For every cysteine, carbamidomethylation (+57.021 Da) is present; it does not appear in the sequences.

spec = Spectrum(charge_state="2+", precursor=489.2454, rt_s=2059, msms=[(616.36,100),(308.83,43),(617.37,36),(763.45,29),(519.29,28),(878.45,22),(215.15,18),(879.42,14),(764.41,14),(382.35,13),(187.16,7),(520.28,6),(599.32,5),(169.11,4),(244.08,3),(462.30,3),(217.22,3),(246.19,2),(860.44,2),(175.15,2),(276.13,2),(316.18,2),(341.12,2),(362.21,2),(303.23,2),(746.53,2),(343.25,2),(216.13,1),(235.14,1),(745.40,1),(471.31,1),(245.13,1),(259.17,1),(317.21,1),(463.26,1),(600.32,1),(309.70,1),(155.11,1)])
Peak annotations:
175.15,y1+
276.13,y2+
462.30,y3+
519.29,y4+
616.36,y5+
308.83,y5++
763.45,y6+
382.35,y6++
878.45,y7+
215.15,b2+
599.32,y5-NH3+
860.44,y7-H2O+
187.16,a2+
463.26,y3+ M+1
520.28,y4+ M+1
600.32,y5-NH3+ M+1
617.37,y5+ M+1
764.41,y6+ M+1
879.42,y7+ M+1
Candidates, best first:
1. VDFPGWTR: 0.99
PTMs: none
Elemental formula: C46H64N12O12
Precursor error: -0.4 ppm
Explained intensity: 91%
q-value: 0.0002
Measured neutral mass: 976.476 Da
Residues whose order the peaks leave open: none

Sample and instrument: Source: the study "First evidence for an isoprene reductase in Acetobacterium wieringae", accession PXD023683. An anaerobic enrichment culture dominated by Acetobacterium wieringae (with a minor Comamonas sp.) was grown on H2/bicarbonate with or without isoprene to find proteins involved in isoprene reduction to methylbutene. Label-free comparative metaproteomics of replicate cultures from both conditions was combined with metagenome-assembled genomes. Recorded for this sample: organism: enrichment culture (Acetobacterium wieringae and Comamonas sp.); material: cells; medium: H2/bicarbonate minimal medium; treatment: isoprene; time: 10 days. The protease used was trypsin. The fragmentation method was HCD, and the measurements were made on Orbitrap Fusion Lumos. Fragment m/z values are accurate only to about 0.5.